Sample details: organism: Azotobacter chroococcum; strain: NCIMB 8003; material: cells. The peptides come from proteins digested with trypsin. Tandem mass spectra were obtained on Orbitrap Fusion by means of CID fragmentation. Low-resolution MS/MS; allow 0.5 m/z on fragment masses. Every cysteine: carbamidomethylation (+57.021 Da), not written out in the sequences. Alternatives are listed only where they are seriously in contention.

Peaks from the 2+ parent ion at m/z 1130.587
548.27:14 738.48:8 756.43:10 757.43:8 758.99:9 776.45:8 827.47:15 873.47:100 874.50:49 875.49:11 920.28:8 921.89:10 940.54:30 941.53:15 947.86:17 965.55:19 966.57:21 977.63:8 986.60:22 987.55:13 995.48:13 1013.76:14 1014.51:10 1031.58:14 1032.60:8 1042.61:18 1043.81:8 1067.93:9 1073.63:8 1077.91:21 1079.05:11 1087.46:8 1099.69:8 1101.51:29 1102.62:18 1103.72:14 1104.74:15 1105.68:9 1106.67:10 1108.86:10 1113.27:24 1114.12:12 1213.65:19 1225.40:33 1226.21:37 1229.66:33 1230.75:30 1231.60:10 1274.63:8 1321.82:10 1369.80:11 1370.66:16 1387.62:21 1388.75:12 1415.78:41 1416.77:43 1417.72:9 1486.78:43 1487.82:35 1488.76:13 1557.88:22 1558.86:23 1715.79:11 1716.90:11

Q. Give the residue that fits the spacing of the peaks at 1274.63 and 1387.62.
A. The two peaks differ by 112.99; this matches leucine or isoleucine (L/I), residue mass 113.08.

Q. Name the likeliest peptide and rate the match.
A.
- VGSVTTGTAAWQDLPVEMIER 99%

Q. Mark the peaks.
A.
548.27: y4
776.45: y6 +VE
873.47: y7 +P
986.60: y8 +L
1101.51: y9 +D
1229.66: y10 +Q
1415.78: y11 +W
1486.78: y12 +A
1557.88: y13 +A
1715.79: y15 +GT
1031.58: b11
1274.63: b13 +QD
1387.62: b14 +L
756.43: b9-H2O
827.47: b10-H2O
1369.80: b14-H2O
1370.66: b14-NH3
874.50: y7 M+1
987.55: y8 M+1
1032.60: b11 M+1
1102.62: y9 M+1
1230.75: y10 M+1
1388.75: b14 M+1
1416.77: y11 M+1
1487.82: y12 M+1
1558.86: y13 M+1
1716.90: y15 M+1